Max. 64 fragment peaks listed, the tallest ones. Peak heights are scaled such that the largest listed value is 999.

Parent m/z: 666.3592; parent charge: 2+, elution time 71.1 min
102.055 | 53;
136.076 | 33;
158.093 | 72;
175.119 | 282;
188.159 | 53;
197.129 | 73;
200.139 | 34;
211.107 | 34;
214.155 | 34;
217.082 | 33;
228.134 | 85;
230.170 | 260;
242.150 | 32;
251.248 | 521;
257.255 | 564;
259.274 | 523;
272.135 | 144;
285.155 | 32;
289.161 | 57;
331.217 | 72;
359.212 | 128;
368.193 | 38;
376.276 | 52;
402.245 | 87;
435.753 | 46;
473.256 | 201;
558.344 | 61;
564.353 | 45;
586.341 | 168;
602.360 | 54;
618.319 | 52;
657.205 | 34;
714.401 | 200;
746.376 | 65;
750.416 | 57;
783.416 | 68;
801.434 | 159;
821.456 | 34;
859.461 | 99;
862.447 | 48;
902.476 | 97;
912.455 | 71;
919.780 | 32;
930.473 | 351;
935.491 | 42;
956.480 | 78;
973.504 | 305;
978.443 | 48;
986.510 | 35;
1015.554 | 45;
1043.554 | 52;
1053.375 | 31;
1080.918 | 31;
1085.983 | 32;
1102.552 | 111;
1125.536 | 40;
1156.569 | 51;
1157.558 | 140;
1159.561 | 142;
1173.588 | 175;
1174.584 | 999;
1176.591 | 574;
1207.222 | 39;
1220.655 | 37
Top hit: [TMT6plex]-ENLQSEINR
ID confidence: very strong, 99%
Modified residues: a TMT 6/10/11-plex tag on the N-terminus; Theoretical neutral mass: 1330.7044 Da; Mass error: -0.4 ppm; Explained intensity: 39%; Bond coverage: 8 of 8; Precursor neutral mass: 1330.704 Da; Residues the ladder does not order: none
Assigned peaks:
m/z 102.055: imm E
m/z 158.093: y1-NH3
m/z 175.119: y1
m/z 230.170: intact tag
m/z 272.135: y2-NH3
m/z 289.161: y2
m/z 331.217: a1
m/z 359.212: b1
m/z 402.245: y3
m/z 473.256: b2
m/z 558.344: a3
m/z 586.341: b3
m/z 618.319: y5
m/z 714.401: b4
m/z 746.376: y6
m/z 783.416: b5-H2O
m/z 801.434: b5
m/z 859.461: y7
m/z 902.476: a6
m/z 912.455: b6-H2O
m/z 930.473: b6
m/z 956.480: y8-NH3
m/z 973.504: y8
m/z 1015.554: a7
m/z 1043.554: b7

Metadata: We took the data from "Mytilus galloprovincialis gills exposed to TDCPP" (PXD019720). The sample material stems from Mytilus galloprovincialis. The peptides result from digestion with trypsin. Measurements were performed with LTQ Orbitrap Elite as the instrument.